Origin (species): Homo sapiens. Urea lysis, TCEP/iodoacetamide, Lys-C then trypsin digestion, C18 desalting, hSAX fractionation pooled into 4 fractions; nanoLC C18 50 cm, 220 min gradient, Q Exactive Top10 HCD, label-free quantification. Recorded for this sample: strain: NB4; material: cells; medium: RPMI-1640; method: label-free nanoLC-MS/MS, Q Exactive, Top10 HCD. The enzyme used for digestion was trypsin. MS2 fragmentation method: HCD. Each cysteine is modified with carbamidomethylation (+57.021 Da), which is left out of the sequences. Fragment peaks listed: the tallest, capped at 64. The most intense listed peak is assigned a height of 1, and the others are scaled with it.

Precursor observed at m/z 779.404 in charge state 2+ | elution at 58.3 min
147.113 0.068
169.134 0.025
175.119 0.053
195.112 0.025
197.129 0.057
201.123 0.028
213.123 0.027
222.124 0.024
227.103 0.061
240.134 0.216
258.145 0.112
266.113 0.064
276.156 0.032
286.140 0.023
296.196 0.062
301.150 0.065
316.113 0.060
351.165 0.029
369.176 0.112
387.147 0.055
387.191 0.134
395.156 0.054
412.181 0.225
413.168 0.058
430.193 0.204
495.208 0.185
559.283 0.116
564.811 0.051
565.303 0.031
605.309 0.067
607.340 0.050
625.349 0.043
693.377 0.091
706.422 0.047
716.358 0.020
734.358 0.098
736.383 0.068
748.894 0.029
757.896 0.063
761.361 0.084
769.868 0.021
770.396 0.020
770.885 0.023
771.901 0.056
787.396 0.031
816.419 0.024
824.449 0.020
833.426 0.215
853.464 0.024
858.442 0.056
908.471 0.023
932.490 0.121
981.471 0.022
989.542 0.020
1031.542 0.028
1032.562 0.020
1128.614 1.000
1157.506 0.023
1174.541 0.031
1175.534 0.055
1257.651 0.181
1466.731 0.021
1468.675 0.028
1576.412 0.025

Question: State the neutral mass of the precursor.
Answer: 1556.793 Da [(m/z − 1.00728) × 2].

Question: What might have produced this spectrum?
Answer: [Carbamyl]-EKEPVVVETVEEK, probability 0.99

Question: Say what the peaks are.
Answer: y1 = 147.113, y2 = 276.156, y5 = 605.309, y6 = 734.358, y7 = 833.426, y8 = 932.490, y10 = 1128.614, y10^2 = 564.811, y11 = 1257.651, y12^2 = 693.377, b2 = 301.150, b3 = 430.193, b7 = 824.449, y2-H2O = 258.145, y3-H2O = 387.191, b3-H2O = 412.181, b3-NH3 = 413.168, precursor-H2O^2 = 770.396, precursor-NH3^2 = 770.885, int(PV-CO) = 169.134, int(PV) = 197.129, int(TV) = 201.123, int(EP) = 227.103, int(PVV) = 296.196

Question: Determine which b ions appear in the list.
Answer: b2, b3 and b7.

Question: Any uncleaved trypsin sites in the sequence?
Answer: 1 found, after K2.

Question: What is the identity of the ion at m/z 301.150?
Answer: That's b2 at m/z 301.150, in other words the first 2 residues (EK), charge 1+.

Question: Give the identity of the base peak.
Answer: m/z 1128.614 is labelled y10, which refers to the last 10 residues (PVVVETVEEK), charge 1+.